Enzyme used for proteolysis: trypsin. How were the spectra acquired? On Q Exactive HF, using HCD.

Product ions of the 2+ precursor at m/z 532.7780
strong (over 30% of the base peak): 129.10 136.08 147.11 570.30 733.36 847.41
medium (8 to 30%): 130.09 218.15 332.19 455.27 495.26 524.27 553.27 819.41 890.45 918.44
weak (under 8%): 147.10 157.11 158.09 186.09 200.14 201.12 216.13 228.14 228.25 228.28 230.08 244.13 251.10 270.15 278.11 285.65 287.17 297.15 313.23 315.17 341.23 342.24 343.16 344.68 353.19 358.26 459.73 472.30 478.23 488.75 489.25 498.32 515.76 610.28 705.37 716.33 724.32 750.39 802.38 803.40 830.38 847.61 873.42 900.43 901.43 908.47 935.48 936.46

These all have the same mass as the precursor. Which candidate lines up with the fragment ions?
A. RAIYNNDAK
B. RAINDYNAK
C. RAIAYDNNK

Answer: B

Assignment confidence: 0.99
Fragment assignments: 129.10 = y1-H2O+, 130.09 = y1-NH3+, 136.08 = imm(Y), 147.11 = y1+, 158.09 = int. NA-CO, 186.09 = int. NA, 200.14 = y2-H2O+, 201.12 = y2-NH3+, 218.15 = y2+, 228.14 = b2+, 230.08 = int. ND, 278.11 = int. YN, 285.65 = b5++, 313.23 = a3+, 315.17 = y3-NH3+, 332.19 = y3+, 341.23 = b3+, 343.16 = int. IND, 455.27 = b4+, 459.73 = b8++, 478.23 = y4-NH3+, 495.26 = y4+, 524.27 = prec-NH3++, 553.27 = b5-NH3+, 570.30 = b5+, 610.28 = y5+, 705.37 = a6+, 716.33 = b6-NH3+, 724.32 = y6+, 733.36 = b6+, 819.41 = a7+, 830.38 = b7-NH3+, 847.41 = b7+, 890.45 = a8+, 900.43 = b8-H2O+, 918.44 = b8+